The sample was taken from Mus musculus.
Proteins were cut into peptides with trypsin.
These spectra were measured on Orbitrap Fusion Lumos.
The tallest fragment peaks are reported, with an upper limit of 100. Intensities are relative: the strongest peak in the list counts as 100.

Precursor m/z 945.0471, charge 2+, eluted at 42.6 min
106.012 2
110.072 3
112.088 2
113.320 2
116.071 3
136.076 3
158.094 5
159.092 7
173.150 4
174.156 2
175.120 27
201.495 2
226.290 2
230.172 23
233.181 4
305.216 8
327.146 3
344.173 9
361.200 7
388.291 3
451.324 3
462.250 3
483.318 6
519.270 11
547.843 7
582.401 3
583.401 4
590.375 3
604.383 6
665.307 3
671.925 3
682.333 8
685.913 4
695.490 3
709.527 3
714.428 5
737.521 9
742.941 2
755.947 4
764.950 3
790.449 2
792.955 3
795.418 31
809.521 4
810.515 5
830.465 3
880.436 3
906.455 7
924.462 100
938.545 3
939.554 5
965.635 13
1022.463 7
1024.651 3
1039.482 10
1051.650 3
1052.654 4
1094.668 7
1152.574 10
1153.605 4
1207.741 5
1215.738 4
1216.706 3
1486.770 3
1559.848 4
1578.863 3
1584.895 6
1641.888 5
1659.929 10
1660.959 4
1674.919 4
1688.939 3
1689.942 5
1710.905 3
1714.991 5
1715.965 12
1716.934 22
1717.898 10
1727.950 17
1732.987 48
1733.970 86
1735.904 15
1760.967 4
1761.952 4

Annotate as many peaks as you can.
y7: 924.46
y6: 795.42
y1: 175.12
b3: 965.64
y4: 519.27
y8: 1039.48
y9: 1152.57
y2-NH3: 344.17
b1: 737.52
whole tag: 305.22
y5: 682.33
b4: 1094.67
y8-NH3: 1022.46
W immonium: 159.09
y2: 361.20
y7-H2O: 906.46
b5 2+: 604.38
b7 2+: 714.43
b9: 1714.99
y1-NH3: 158.09
b6 2+: 685.91
b8-H2O 2+: 755.95
y5-NH3: 665.31
a1: 709.53
Y immonium: 136.08
y3: 462.25
b8 2+: 764.95
R-NH3 immonium: 112.09

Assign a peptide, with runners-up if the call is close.
1) (tmtpro)-K(tmtpro)LDELYGTWR, probability 0.99

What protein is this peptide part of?
Large ribosomal subunit protein uL4 (Rpl4, Q9D8E6), residues 259 to 268.

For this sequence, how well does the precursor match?
The error is +4.9 ppm, given a calculated m/z of 945.0425.

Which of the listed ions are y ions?
y1, y2, y3, y4, y5, y6, y7, y8 and y9.

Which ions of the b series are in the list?
b1, b3, b4, b5, b6, b7, b8 and b9.